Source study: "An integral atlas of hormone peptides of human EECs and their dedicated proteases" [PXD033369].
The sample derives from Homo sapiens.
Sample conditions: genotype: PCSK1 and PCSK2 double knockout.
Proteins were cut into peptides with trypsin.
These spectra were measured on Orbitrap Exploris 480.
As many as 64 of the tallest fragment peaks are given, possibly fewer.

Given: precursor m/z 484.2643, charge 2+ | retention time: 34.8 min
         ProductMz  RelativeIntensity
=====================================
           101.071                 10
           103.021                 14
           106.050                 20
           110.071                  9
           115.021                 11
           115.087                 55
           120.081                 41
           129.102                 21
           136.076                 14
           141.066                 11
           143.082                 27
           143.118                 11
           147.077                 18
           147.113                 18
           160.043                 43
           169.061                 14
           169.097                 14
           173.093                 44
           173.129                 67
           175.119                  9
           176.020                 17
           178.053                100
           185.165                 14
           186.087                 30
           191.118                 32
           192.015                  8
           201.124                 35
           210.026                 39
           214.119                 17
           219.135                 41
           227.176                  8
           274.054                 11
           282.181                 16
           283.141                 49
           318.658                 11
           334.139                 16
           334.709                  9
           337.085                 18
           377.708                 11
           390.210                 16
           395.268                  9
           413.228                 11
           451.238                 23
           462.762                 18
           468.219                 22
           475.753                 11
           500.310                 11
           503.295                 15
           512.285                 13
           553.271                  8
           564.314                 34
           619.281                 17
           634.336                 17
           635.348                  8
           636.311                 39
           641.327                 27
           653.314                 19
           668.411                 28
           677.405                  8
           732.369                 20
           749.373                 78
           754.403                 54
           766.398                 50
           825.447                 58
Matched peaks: 147.113 (y1 +K); 512.285 (y4 +HLD); 641.327 (y5 +E); 754.403 (y6 +I); 377.708 (y6²⁺); 825.447 (y7 +A); 413.228 (y7²⁺); 143.082 (b1 +[+43.0058]-V); 214.119 (b2 +A); 129.102 (y1-H2O); 115.087 (a1); 475.753 (precursor-NH3²⁺); 110.071 (imm(H))
Best candidate: [+43.0058]-VAIEHLDK - good
Calculated mass: 966.5134 Da | Matched intensity: 21% | Backbone bonds with an ion: 5 of 7 | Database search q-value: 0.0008 | From protein: T-complex protein 1 subunit epsilon (CCT5, P48643) | Organism: Homo sapiens | Order not fixed by the main ion series: H5-D7